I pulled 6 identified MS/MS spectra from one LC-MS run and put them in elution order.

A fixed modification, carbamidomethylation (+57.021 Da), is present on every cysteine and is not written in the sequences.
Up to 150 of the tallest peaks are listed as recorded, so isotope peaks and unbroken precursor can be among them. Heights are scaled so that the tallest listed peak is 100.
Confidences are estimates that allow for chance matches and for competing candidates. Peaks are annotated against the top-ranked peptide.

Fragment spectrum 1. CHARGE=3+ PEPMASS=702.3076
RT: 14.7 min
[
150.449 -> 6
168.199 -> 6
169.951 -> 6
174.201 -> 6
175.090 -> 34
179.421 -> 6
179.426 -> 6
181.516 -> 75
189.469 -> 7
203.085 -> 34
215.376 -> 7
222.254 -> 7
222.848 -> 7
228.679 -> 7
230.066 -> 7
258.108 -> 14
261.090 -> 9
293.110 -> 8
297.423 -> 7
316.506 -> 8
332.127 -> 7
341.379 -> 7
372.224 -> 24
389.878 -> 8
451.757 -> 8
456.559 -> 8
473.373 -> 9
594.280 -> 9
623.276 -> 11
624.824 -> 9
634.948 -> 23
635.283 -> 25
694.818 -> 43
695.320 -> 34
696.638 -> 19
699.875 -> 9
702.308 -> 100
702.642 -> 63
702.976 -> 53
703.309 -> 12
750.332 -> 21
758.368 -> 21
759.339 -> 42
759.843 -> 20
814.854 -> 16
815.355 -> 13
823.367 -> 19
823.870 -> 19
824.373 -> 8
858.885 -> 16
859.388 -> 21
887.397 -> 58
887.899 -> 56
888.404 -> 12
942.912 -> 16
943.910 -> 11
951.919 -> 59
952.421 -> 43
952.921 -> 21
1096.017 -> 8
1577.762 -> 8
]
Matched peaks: 372.224: y4; 758.368: y8; 594.280: y12^2+; 694.818: y15^2+ +GGS; 759.339: y16^2+ +E; 823.367: y17^2+ +Q; 858.885: y18^2+ +A; 887.397: y19^2+ +G; 951.919: y20^2+ +E; 634.948: y20^3+; 203.085: b2 +AM; 332.127: b3 +E; 750.332: y16-H2O^2+; 814.854: y17-NH3^2+; 942.912: y20-H2O^2+; 175.090: a2; 696.638: precursor-NH3^3+; 702.308: precursor^3+; 258.108: int(QE); 261.090: int(ME); 635.283: y20^3+ isotope; 695.320: y15^2+ isotope; 702.642: precursor^3+ isotope; 702.976: precursor^3+ 2nd isotope; 703.309: precursor^3+ 3rd isotope; 759.843: y16^2+ isotope; 815.355: y17-NH3^2+ isotope; 823.870: y17^2+ isotope; 824.373: y17^2+ 2nd isotope; 859.388: y18^2+ isotope; 887.899: y19^2+ isotope; 888.404: y19^2+ 2nd isotope; 952.421: y20^2+ isotope; 952.921: y20^2+ 2nd isotope
Best match: AMEGAQEGGSDEGKGAEEPGAK
Confidence: fairly confident

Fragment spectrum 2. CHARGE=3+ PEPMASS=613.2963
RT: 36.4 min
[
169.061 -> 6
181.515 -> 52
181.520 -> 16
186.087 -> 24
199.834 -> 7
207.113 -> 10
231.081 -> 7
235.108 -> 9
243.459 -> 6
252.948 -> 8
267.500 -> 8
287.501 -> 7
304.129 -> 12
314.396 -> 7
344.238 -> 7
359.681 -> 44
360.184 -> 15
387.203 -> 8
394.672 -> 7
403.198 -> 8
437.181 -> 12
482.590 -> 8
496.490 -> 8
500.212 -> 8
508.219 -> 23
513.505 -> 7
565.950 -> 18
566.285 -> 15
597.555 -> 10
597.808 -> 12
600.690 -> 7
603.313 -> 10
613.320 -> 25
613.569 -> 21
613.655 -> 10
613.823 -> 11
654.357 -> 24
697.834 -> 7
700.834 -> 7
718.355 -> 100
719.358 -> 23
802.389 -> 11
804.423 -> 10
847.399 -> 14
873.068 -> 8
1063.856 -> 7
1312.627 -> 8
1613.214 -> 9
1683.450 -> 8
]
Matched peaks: 437.181: y3 +M[Oxidation]DR; 508.219: y4 +A; 718.355: y6 +PI; 359.681: y6^2+; 847.399: y7 +E; 802.389: y15^2+; 235.108: b2 +YA; 654.357: y6-CH4SO; 1312.627: y12-H2O; 700.834: y13-NH3^2+; 304.129: b3-H2O; 403.198: b4-H2O; 603.313: b6-H2O; 207.113: a2; 186.087: int(GQ); 360.184: y6^2+ isotope; 719.358: y6 isotope
Best match: YASVSLGQGQEPIAM[Oxidation]DR
Confidence: fairly confident

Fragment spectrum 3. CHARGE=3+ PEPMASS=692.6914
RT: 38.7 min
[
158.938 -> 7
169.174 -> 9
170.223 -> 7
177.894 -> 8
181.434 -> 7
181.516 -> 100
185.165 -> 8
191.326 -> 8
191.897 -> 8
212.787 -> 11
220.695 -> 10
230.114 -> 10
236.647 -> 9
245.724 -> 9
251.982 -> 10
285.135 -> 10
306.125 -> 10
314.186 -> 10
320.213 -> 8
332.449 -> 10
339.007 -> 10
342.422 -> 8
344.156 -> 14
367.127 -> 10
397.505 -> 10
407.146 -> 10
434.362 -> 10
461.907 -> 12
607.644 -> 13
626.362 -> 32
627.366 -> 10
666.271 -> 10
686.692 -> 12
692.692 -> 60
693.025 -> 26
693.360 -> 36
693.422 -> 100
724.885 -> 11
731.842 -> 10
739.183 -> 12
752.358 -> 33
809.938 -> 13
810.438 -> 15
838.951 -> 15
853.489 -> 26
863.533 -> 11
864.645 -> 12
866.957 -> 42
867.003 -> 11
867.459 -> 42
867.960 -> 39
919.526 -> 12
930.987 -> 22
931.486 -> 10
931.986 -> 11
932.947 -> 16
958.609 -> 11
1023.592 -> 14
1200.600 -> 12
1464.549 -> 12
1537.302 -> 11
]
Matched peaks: 236.647: y4^2+; 626.362: y6 +PG; 853.489: y9 +GGL; 1023.592: y11 +GL; 724.885: y15^2+; 809.938: y17^2+ +GL; 866.957: y19^2+ +GG; 930.987: y21^2+ +GA; 344.156: b5; 686.692: precursor-H2O^3+; 692.692: precursor^3+; 627.366: y6 isotope; 693.025: precursor^3+ isotope; 693.360: precursor^3+ 2nd isotope; 810.438: y17^2+ isotope; 867.459: y19^2+ isotope; 867.960: y19^2+ 2nd isotope; 931.486: y21^2+ isotope; 931.986: y21^2+ 2nd isotope
Best match: SGAGAGGGLNSSHGLGGLPGSLPR
Confidence: fairly confident

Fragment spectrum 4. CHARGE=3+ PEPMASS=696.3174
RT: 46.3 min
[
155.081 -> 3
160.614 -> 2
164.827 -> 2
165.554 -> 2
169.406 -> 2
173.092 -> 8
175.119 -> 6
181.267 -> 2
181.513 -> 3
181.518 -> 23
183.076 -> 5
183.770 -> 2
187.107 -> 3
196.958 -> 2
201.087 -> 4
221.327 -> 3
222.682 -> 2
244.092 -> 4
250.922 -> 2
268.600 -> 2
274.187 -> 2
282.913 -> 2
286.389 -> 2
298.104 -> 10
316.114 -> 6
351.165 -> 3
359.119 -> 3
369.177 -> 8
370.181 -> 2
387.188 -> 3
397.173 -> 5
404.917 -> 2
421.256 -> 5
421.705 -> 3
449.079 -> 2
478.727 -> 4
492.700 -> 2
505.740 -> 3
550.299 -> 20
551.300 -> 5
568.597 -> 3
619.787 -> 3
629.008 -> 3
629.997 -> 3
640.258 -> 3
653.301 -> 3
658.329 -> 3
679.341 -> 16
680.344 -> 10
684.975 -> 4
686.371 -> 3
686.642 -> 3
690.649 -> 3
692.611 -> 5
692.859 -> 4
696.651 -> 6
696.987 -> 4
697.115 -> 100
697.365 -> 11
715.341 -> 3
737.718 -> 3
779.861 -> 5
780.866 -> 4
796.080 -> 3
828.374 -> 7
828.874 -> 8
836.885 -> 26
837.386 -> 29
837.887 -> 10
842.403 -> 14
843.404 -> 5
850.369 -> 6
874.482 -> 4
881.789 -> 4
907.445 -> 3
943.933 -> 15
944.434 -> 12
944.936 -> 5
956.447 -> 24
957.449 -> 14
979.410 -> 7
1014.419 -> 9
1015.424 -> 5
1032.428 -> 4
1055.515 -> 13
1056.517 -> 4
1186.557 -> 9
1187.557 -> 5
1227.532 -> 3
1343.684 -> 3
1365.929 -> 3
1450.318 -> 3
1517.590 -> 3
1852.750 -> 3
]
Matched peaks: 175.119: y1 +R; 274.187: y2 +V; 421.256: y3 +F; 550.299: y4 +E; 679.341: y5 +E; 842.403: y6 +Y; 421.705: y6^2+; 956.447: y7 +N; 478.727: y7^2+; 1055.515: y8 +V; 1186.557: y9 +M; 715.341: y11^2+ +DK; 779.861: y12^2+ +E; 836.885: y13^2+ +N; 943.933: y15^2+ +DV; 653.301: y16^3+ +A; 201.087: b2 +EA; 316.114: b3 +D; 1032.428: b9; 828.374: y13-NH3^2+; 183.076: b2-H2O; 298.104: b3-H2O; 397.173: b4-H2O; 640.258: b6-H2O; 1014.419: b9-H2O; 1227.532: b11-H2O; 173.092: a2; 244.092: int(NE); 359.119: int(NED); 551.300: y4 isotope; 680.344: y5 isotope; 828.874: y13-NH3^2+ isotope; 837.386: y13^2+ isotope; 837.887: y13^2+ 2nd isotope; 843.404: y6 isotope; 944.434: y15^2+ isotope; 944.936: y15^2+ 2nd isotope; 957.449: y7 isotope; 1015.424: b9-H2O isotope; 1056.517: y8 isotope; 1187.557: y9 isotope
Best match: EADVNEDKMVNYEEFVR
Confidence: confident

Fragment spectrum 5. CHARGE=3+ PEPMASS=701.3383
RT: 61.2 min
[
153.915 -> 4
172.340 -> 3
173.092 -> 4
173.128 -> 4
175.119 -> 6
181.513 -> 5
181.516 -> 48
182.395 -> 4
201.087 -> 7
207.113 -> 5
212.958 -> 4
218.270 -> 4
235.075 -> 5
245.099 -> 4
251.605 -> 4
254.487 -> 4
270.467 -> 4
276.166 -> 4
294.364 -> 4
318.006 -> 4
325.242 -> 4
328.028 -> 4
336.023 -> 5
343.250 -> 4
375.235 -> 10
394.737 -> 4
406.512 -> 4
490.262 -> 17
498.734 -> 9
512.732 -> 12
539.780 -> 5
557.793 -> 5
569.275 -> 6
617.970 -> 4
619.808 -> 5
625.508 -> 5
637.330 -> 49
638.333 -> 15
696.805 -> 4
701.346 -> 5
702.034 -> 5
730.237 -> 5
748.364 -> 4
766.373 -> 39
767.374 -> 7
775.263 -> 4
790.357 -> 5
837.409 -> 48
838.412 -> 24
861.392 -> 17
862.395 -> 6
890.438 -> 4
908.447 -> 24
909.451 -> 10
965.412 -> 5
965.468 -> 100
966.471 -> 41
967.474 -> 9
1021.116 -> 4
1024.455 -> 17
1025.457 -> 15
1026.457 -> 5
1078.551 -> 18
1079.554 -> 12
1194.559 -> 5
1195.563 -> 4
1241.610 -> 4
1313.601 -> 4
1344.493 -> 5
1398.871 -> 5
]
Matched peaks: 175.119: y1 +R; 276.166: y2 +T; 375.235: y3 +V; 490.262: y4 +D; 637.330: y5 +F; 766.373: y6 +E; 837.409: y7 +A; 908.447: y8 +A; 965.468: y9 +G; 1078.551: y10 +L; 539.780: y10^2+; 1241.610: y11 +Y; 790.357: b6; 861.392: b7 +A; 1024.455: b8 +Y; 512.732: b8^2+; 569.275: b9^2+ +L; 1194.559: b10 +G; 748.364: y6-H2O; 890.438: y8-H2O; 173.128: a2; 173.092: int(AE-CO); 201.087: int(AE); 638.333: y5 isotope; 767.374: y6 isotope; 838.412: y7 isotope; 862.395: b7 isotope; 909.451: y8 isotope; 966.471: y9 isotope; 967.474: y9 2nd isotope; 1025.457: b8 isotope; 1026.457: b8 2nd isotope; 1079.554: y10 isotope; 1195.563: b10 isotope
Best match: VTKDWCAYLGAAEFDVTR
Confidence: confident

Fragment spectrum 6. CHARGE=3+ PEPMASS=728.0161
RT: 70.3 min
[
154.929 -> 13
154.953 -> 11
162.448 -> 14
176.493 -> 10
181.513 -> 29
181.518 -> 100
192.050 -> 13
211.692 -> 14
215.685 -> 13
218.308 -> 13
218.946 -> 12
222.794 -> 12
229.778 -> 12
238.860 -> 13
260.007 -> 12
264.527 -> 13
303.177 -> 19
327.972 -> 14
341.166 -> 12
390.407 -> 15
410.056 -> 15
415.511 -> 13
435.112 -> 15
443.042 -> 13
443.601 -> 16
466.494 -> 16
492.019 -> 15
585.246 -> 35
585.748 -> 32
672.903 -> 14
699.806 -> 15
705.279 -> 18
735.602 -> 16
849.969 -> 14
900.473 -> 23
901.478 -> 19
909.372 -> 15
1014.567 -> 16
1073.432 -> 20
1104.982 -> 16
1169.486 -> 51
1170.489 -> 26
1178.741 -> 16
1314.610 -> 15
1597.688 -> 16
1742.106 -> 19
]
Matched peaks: 303.177: y2 +QR; 705.279: y6; 909.372: y8 +GF; 1169.486: y10 +PY; 585.246: y10^2+; 900.473: b8; 585.748: y10^2+ isotope; 901.478: b8 isotope; 1170.489: y10 isotope
Best match: KFGPLGWNIPYGFDDGDQR
Confidence: fairly confident

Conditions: Biological source: Chlamydomonas reinhardtii. The study determines the structure of retrograde intraflagellar transport trains in Chlamydomonas cilia using cryo-electron tomography and in situ cross-linking mass spectrometry. Cilia from a temperature-sensitive dynein-2 mutant, shifted to the restrictive temperature to enrich retrograde trains, were cross-linked with DSSO during deciliation. Size-exclusion fractions of the digest were analysed by LC-MS in two independent preparations. Sample details: strain: CC-4422 (dhc1b-3, mt+); genotype: dhc1b-3 temperature-sensitive dynein-2 heavy chain mutant; material: cilia; treatment: 34 °C for 10 hours, in situ DSSO cross-linking; medium: Tris-acetate-phosphate (TAP); extract: DSSO cross-linked peptides, size exclusion chromatography fraction; fraction: SEC C4. Protein cleavage by trypsin. Data were collected on Orbitrap Eclipse.